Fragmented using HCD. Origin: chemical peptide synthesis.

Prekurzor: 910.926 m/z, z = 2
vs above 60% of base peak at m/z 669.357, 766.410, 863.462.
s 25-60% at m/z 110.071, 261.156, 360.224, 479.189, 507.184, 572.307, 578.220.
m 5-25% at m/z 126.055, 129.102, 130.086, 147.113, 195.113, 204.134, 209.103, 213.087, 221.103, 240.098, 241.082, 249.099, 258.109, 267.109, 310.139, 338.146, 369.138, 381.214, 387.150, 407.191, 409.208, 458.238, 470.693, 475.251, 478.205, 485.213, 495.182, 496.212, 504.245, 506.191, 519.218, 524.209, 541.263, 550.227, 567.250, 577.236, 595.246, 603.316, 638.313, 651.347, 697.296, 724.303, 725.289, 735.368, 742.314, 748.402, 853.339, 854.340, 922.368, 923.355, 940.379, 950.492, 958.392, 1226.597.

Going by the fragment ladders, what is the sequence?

Precursor (2+) at m/z 910.926: neutral mass 1819.837 Da.

Stepping through the y ions from the C-terminus, beginning from water plus a proton (19.018):
y1 147.113: +128.095 = K
y2 204.134: +57.021 = G
y3 261.156: +57.022 = G
y4 360.224: +99.068 = V
y5 475.251: +115.027 = D
y6 572.307: +97.056 = P
y7 669.357: +97.050 = P
y8 766.410: +97.053 = P
y9 863.462: +97.052 = P
y10 950.492: +87.030 = S
y12 1226.597: +276.105 = a gap that could be E + F
MH+ - last y ion: 594.25 = a stretch of undetermined residues

b series (read from the N-terminus; start 1.007, a proton):
b2 258.109: +257.102 = a gap that could be A + W, or C(+57.02) + P, or E + Q
b3 387.150: +129.041 = E
b4 524.209: +137.059 = H
b5 595.246: +71.037 = A
b6 742.314: +147.068 = F
b8 958.392: +216.078 = a gap that could be D + T, or E + S

Across the two ladders, b 742.314 to the complement of y 950.492: 129.05 = E

These steps get as far as [257.102]EHAFESPPPPDVGGK, leaving the gaps open.

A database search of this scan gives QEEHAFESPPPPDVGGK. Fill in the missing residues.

257.102: QE, 257.101 by calculation
The peptide's calculated mass is 1819.838 Da.

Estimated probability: 99%
Annotation: 110.071 (immonium H); 129.102 (y1-H2O); 130.086 (y1-NH3); 147.113 (y1); 195.113 (internal PP); 204.134 (y2); 209.103 (internal HA); 213.087 (internal PD); 240.098 (b2-H2O); 241.082 (b2-NH3); 249.099 (internal EH-H2O); 258.109 (b2); 261.156 (y3); 267.109 (internal EH); 310.139 (internal PPD); 338.146 (internal EHA); 360.224 (y4); 369.138 (b3-H2O); 387.150 (b3); 407.191 (internal PPPD); 409.208 (internal PPDV); 470.693 (b8-H2O++); 475.251 (y5); 485.213 (internal EHAF); 496.212 (a4); 504.245 (internal PPPPD); 507.184 (b4-NH3); 519.218 (b9-H2O++); 524.209 (b4); 567.250 (a5); 572.307 (y6); 577.236 (b5-H2O); 578.220 (b5-NH3); 595.246 (b5); 603.316 (internal PPPPDV); 651.347 (y7-H2O); 669.357 (y7); 724.303 (b6-H2O); 725.289 (b6-NH3); 742.314 (b6); 748.402 (y8-H2O); 766.410 (y8); 853.339 (b7-H2O); 863.462 (y9); 940.379 (b8-H2O); 950.492 (y10); 958.392 (b8); 1226.597 (y12)